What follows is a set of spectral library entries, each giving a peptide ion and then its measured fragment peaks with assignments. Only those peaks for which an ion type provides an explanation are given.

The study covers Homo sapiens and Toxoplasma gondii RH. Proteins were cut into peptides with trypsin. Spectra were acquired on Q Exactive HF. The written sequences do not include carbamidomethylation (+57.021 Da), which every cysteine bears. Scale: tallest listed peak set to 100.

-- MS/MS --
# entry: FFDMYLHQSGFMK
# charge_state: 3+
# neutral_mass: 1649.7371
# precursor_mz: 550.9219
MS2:
110.072 (rel. 19) = immonium H
120.081 (rel. 63) = immonium F
129.103 (rel. 13) = y1-H2O
136.076 (rel. 29) = immonium Y
147.113 (rel. 10) = y1
267.150 (rel. 20) = a2
292.129 (rel. 5) = internal SGF
414.212 (rel. 6) = internal YLH
417.702 (rel. 12) = y7²⁺
482.237 (rel. 7) = y4
569.275 (rel. 19) = y5
687.296 (rel. 16) = b11²⁺
697.334 (rel. 51) = y6
834.392 (rel. 100) = y7
947.473 (rel. 60) = y8
Estimated probability: 99%

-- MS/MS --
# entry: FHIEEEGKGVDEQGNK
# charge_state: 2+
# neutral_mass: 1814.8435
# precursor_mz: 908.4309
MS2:
257.141 (rel. 5) = a2
285.135 (rel. 38) = b2
318.178 (rel. 5) = y3
398.219 (rel. 23) = b3
446.236 (rel. 6) = y4
527.263 (rel. 12) = b4
557.270 (rel. 4) = y5-H2O
575.277 (rel. 16) = y5
656.304 (rel. 12) = b5
690.309 (rel. 15) = y6
766.359 (rel. 15) = y14²⁺
785.349 (rel. 14) = b6
789.372 (rel. 6) = y7
826.376 (rel. 13) = b15-H2O²⁺
829.375 (rel. 4) = y8-NH3
834.898 (rel. 27) = y15²⁺
842.376 (rel. 9) = b7
846.398 (rel. 38) = y8
899.921 (rel. 21) = parent-NH3²⁺
970.462 (rel. 13) = b8
974.484 (rel. 12) = y9
1031.512 (rel. 48) = y10
1160.555 (rel. 41) = y11
1241.573 (rel. 18) = b11
1289.599 (rel. 29) = y12
1400.612 (rel. 29) = y13-H2O
1418.649 (rel. 95) = y13
1514.710 (rel. 20) = y14-NH3
1531.725 (rel. 100) = y14
Estimated probability: 99%

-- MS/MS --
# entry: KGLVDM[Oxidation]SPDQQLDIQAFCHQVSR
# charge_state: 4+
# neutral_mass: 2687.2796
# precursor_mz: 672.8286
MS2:
120.081 (rel. 19) = immonium F
558.260 (rel. 22) = y9-NH3²⁺
623.311 (rel. 24) = y10²⁺
626.339 (rel. 23) = y5
660.337 (rel. 34) = b6
680.827 (rel. 49) = y11²⁺
737.369 (rel. 31) = y12²⁺
747.370 (rel. 48) = b7
786.368 (rel. 53) = y6
856.417 (rel. 37) = y14-H2O²⁺
869.440 (rel. 73) = b16-H2O²⁺
933.440 (rel. 86) = y7
959.454 (rel. 22) = b9
1004.472 (rel. 100) = y8
1132.529 (rel. 56) = y9
Estimated probability: 99%

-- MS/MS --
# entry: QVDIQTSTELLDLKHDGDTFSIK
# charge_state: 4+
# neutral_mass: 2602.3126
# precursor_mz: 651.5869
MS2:
510.246 (rel. 15) = y9²⁺
566.296 (rel. 8) = b5-H2O
574.295 (rel. 9) = y10²⁺
595.344 (rel. 11) = y5
630.836 (rel. 23) = y11²⁺
667.336 (rel. 9) = b6-H2O
670.338 (rel. 24) = b18³⁺
679.341 (rel. 33) = y12-H2O²⁺
735.887 (rel. 16) = y13-H2O²⁺
736.388 (rel. 24) = y13-NH3²⁺
767.397 (rel. 25) = y7
801.430 (rel. 51) = y14²⁺
855.420 (rel. 9) = b8-H2O
865.952 (rel. 31) = y15²⁺
882.422 (rel. 32) = y8
916.478 (rel. 30) = y16²⁺
959.994 (rel. 16) = y17²⁺
1010.514 (rel. 23) = y18²⁺
1019.478 (rel. 100) = y9
1147.579 (rel. 23) = y10
1228.634 (rel. 77) = b11
1357.676 (rel. 34) = y12-H2O
Estimated probability: 99%